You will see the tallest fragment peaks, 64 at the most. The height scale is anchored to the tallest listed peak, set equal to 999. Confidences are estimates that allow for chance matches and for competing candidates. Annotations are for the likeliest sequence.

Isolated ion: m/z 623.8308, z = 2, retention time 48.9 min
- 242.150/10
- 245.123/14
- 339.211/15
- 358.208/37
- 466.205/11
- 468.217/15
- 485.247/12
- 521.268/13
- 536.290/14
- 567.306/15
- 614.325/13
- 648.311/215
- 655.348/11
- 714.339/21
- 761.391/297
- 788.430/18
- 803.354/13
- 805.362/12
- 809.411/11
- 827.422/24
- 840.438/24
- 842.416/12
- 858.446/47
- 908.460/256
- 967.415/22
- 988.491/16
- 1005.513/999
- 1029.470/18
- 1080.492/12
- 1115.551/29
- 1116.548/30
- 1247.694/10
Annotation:
- 485.247: y3
- 648.311: y4
- 761.391: y5
- 908.460: y6
- 1005.513: y7
- 242.150: b2
- 468.217: y3-NH3
- 988.491: y7-NH3
- 1116.548: y8-NH3
- 245.123: int PF
- 358.208: int PFI
- 521.268: int PFIY
- 840.438: int PFIYYR
Call: LQPFIYYRF (very high, 99%)
Modifications: none
Theoretical neutral mass: 1245.6546 Da
Precursor mass error: -6.1 ppm
Share of listed intensity explained: 85%
Bond coverage: 5 of 8
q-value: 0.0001
Protein match: Transmembrane protein 33 (TMEM33, P57088)
Location: 183-191
Organism: Homo sapiens

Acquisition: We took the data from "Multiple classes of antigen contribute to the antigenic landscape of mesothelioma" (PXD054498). Organism: Homo sapiens. Recorded for this sample: material: pleural effusion cells; clinical group: epithelioid malignant pleural mesothelioma; extract: HLA class I peptides (W6/32 immunoprecipitation). Digestion protocol: none (no protease). Acquisition instrument: Bruker Daltonics timsTOF series.